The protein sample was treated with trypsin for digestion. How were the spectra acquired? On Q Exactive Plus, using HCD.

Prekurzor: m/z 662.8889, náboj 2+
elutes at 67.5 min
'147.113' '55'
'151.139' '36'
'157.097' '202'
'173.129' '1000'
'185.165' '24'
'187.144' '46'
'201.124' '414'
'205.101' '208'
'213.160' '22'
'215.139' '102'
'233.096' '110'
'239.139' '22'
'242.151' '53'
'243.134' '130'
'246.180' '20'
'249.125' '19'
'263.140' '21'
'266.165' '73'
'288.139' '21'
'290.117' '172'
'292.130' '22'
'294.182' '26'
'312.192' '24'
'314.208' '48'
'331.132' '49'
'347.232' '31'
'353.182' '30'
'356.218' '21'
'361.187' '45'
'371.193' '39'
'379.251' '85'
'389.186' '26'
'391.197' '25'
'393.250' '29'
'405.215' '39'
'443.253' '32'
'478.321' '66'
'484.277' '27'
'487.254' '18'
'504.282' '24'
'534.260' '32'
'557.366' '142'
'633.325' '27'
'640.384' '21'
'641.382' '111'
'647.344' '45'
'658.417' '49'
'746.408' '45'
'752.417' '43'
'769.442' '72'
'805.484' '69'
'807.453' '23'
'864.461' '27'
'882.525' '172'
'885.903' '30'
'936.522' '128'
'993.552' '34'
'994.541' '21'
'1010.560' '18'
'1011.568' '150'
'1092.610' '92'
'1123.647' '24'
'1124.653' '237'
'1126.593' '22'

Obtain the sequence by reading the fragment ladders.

Charge 2+ and m/z 662.8889 put the neutral mass of the precursor at 1323.763 Da.

y-ion series, C-terminus onward, starting at 19.018 (water plus a proton):
y1 151.139: +132.121 = K(+4.03)
y2 266.165: +115.026 = D
y3 379.251: +113.086 = L/I
y4 478.321: +99.070 = V
y5 641.382: +163.061 = Y
y6 769.442: +128.060 = Q
y7 882.525: +113.083 = L/I
y8 1011.568: +129.043 = E
y9 1124.653: +113.085 = L/I
Intact peptide (MH+) less the final y ion: 200.12 = possibly L/I + S, or T + V (order not shown)

b-ion ladder, read starting at the N-terminus, from a single proton (1.007):
b2 201.124: +200.117 = possibly L/I + S, or T + V (order not shown)
b3 314.208: +113.084 = L/I
b4 443.253: +129.045 = E

Combined: <gap 200.117>LELQYVLDK[+4.0251]. These steps give only the mass of each gap. Mass does not tell L from I, so L stands for either.

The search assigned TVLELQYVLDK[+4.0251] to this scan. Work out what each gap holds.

200.117 Da is TV, whose residues add up to 200.116.
Its calculated mass is 1323.759 Da, and the precursor gives 1323.763.

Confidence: high
Identified fragments: 151.139 y1 | 173.129 a2 | 185.165 int. VL-CO | 201.124 b2 | 213.160 int. VL | 215.139 int. LE-CO | 242.151 int. LQ | 243.134 int. LE | 263.140 int. YV | 266.165 y2 | 292.130 int. QY | 312.192 y5-H2O++ | 314.208 b3 | 353.182 int. ELQ-H2O | 356.218 int. LEL | 371.193 int. ELQ | 379.251 y3 | 391.197 int. QYV | 405.215 int. LQY | 443.253 b4 | 478.321 y4 | 484.277 int. LELQ | 504.282 int. LQYV | 534.260 int. ELQY | 641.382 y5 | 752.417 y6-NH3 | 769.442 y6 | 882.525 y7 | 993.552 y8-H2O | 994.541 y8-NH3 | 1011.568 y8 | 1124.653 y9